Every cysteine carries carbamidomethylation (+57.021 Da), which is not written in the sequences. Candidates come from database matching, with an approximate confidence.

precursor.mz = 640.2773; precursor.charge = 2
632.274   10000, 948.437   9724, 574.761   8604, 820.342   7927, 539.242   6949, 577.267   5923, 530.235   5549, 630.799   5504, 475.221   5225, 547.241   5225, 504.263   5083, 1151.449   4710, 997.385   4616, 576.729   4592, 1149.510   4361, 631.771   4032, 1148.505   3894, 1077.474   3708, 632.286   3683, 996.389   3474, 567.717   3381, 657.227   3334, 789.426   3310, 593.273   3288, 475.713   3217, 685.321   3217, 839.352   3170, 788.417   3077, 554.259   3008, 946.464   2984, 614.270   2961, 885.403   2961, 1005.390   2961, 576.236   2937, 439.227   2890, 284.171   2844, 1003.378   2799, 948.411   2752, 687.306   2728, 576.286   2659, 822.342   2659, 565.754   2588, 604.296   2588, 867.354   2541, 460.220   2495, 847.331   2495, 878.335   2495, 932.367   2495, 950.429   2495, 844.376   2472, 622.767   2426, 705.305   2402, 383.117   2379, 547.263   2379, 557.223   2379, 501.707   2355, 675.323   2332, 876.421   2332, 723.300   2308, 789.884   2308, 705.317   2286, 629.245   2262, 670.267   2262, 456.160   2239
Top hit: MAEKDEYEHK
P(correct): 0.99
Competing matches: none
Calculated mass: 1278.5551 Da
Bond coverage: 7 of 9
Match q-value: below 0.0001
Neutral mass: 1278.540 Da
Specificity: one end was not made by the enzyme
Ions assigned: [(948.437, "y7"), (574.761, "y9++"), (820.342, "y6"), (539.242, "y8++"), (530.235, "y8-H2O++"), (1149.510, "y9 iso1"), (631.771, "p-NH3++"), (1148.505, "y9"), (1077.474, "y8"), (996.389, "b8"), (839.352, "a7"), (284.171, "y2"), (687.306, "y5-H2O"), (565.754, "y9-H2O++"), (867.354, "b7"), (460.220, "b4"), (705.317, "y5")]

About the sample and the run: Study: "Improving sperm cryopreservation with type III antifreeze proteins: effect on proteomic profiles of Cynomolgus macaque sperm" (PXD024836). The sample: organism: Macaca fascicularis; material: sperm. Cleavage enzyme: trypsin. The mass spectrometer used for acquisition was timsTOF Pro.